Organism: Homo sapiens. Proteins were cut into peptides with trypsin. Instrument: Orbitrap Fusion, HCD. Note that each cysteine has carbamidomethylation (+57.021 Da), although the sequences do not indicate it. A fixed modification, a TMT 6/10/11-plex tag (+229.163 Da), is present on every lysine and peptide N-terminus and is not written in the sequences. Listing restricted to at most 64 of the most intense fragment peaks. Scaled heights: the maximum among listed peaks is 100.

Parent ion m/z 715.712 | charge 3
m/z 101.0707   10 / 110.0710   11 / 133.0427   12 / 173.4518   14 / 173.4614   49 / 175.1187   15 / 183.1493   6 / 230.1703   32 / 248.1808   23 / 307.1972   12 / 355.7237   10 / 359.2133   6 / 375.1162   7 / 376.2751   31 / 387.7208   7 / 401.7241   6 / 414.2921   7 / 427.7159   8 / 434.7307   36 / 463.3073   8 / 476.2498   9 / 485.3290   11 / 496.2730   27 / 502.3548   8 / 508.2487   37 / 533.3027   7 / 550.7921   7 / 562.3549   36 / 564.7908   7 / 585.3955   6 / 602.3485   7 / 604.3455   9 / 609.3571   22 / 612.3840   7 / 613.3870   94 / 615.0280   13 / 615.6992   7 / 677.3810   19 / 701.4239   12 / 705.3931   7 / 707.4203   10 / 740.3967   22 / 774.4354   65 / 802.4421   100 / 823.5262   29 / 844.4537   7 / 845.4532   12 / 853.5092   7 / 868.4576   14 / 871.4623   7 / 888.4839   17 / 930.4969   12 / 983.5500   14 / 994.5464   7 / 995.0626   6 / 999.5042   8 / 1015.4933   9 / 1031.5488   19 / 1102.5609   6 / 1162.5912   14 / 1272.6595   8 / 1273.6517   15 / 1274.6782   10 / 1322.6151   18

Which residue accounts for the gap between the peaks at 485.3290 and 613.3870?
The separation is 128.0580, consistent with glutamine (Q) at residue mass 128.0586.

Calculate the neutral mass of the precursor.
2144.114 Da. Working: subtract the proton mass 1.00728 from the m/z, then multiply by 3.

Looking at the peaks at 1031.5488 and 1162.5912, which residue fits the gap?
Difference 131.0424, in line with methionine (M) (residue mass 131.0405).

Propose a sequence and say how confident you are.
  LAAQPLCMTQPTASGTLR 90%

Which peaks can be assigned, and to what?
y8 at 802.4421; b4 at 613.3870; whole tag at 230.1703; b6 at 823.5262; y10 at 1031.5488; y12 at 1322.6151; y1 at 175.1187; y11 at 1162.5912; b7 at 983.5500; imm(C(cam)) at 133.0427; y9 at 930.4969; b3 at 485.3290; imm(Q) at 101.0707; y6 at 604.3455; y7 at 705.3931; b2 at 414.2921; y5 at 533.3027; a4 at 585.3955; y8++ at 401.7241

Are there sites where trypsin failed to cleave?
It has none.

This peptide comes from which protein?
Rhotekin (RTKN, Q9BST9), residues 300 to 317.